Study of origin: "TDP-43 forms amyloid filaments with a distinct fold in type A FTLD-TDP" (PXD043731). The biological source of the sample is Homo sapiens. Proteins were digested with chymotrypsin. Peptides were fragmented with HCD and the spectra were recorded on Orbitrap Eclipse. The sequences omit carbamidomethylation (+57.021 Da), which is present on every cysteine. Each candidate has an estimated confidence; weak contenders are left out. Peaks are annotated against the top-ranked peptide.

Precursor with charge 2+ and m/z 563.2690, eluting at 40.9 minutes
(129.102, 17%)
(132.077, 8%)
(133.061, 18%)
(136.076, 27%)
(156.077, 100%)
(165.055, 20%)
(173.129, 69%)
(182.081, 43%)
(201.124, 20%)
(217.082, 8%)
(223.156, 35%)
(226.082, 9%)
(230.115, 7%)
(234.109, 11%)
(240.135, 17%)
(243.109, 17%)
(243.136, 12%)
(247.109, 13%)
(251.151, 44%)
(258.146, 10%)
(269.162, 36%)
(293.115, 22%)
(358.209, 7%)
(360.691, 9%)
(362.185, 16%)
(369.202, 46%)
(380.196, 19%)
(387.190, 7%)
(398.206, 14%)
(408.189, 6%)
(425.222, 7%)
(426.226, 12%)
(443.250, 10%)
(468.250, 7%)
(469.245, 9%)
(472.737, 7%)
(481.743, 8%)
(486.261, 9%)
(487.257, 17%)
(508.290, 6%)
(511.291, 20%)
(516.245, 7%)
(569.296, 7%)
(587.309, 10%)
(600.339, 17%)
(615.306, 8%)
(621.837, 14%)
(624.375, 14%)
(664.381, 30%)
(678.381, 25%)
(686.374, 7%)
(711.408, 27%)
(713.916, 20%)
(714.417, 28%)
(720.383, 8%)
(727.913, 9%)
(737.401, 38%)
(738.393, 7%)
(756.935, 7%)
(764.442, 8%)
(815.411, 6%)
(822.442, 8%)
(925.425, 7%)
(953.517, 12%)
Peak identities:
y(1) +Y: 182.081
y(7): 925.425
b(2) +SI: 201.124
b(5) +EKE: 587.309
b(6) +V: 686.374
b(7) +E: 815.411
b(8)^2 +E: 472.737
y(2)-18: 293.115
b(5)-18: 569.296
a(2): 173.129
internal EKE: 387.190
imm Y: 136.076
Best candidate: SIEKEVEEY
Match confidence: 80%
Other contenders: SLEKEVEEY (15%)
Leucine and isoleucine cannot be told apart here.
Observed mass: 1124.523 Da